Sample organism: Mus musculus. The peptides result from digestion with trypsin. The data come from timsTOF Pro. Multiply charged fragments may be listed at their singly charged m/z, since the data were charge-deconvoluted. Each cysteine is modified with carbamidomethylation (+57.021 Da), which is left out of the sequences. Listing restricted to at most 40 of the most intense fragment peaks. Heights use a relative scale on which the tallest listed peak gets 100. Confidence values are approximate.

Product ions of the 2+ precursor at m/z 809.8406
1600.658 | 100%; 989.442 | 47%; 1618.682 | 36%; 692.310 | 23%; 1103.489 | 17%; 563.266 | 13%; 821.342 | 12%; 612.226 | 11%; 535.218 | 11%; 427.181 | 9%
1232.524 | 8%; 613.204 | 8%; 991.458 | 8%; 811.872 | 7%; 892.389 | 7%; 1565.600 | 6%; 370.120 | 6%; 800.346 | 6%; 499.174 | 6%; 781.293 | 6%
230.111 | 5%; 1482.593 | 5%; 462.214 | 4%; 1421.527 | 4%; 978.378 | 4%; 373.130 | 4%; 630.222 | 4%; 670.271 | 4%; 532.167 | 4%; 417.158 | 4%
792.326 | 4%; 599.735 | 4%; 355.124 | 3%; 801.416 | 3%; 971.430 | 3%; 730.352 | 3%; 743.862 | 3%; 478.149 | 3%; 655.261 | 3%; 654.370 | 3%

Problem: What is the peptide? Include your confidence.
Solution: QEEENPAEETGEEK (secure)

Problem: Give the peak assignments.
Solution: 462.214 (y4); 563.266 (y5); 692.310 (y6); 892.389 (y8); 989.442 (y9); 1103.489 (y10); 1232.524 (y11); 971.430 (y9-H2O); 370.120 (b3-NH3); 612.226 (b5-H2O); 613.204 (b5-NH3); 781.293 (b7-NH3); 230.111 (a2); 417.158 (int. EETG); 427.181 (int. PAEE)

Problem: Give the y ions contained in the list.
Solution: y4, y5, y6, y8, y9, y10 and y11.

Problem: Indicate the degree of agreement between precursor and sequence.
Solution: The mass error is +1.5 ppm, as the calculated m/z is 809.8394.

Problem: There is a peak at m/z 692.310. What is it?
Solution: The peak at m/z 692.310 is the ion y6, which here means the last 6 residues (ETGEEK), charge 1+.

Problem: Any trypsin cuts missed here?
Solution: No missed cleavages.